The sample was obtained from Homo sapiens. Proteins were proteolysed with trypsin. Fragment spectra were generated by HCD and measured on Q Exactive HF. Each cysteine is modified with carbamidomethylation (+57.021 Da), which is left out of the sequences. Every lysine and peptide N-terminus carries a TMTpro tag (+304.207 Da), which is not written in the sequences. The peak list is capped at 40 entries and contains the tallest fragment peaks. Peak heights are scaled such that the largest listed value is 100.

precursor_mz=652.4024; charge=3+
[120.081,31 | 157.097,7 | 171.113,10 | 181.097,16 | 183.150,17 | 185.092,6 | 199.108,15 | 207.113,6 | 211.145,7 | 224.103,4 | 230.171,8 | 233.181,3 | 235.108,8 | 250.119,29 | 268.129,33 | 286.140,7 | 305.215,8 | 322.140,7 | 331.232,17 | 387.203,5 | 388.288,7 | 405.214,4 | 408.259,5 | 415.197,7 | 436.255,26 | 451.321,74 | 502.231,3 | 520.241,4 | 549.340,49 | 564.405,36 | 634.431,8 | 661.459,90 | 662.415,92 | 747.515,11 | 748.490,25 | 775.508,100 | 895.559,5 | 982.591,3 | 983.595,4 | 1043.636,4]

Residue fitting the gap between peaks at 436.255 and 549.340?
Observed difference: 113.085. Matching residue: leucine or isoleucine (L/I). Residue mass: 113.084.

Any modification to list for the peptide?
No, none to report.

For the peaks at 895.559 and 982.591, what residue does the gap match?
The distance between the peaks is 87.032, which fits the residue mass of serine (S), 87.032.

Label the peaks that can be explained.
451.321	y1
564.405	y2
661.459	y3
331.232	y3++
748.490	y4
895.559	y5
982.591	y6
436.255	b1
549.340	b2
775.508	b4
408.259	a1
634.431	a3
747.515	a4
157.097	int SP-CO
171.113	int PT-CO
181.097	int PT-H2O
183.150	int IP-CO
185.092	int SP
199.108	int PT
207.113	int SF-CO
211.145	int IP
235.108	int SF
268.129	int PTS-H2O
286.140	int PTS
322.140	int SFS
520.241	int PTSFS
120.081	F immonium
305.215	cleaved tag
983.595	y6 M+1

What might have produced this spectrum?
MLLIPTSFSPLK, probability 0.99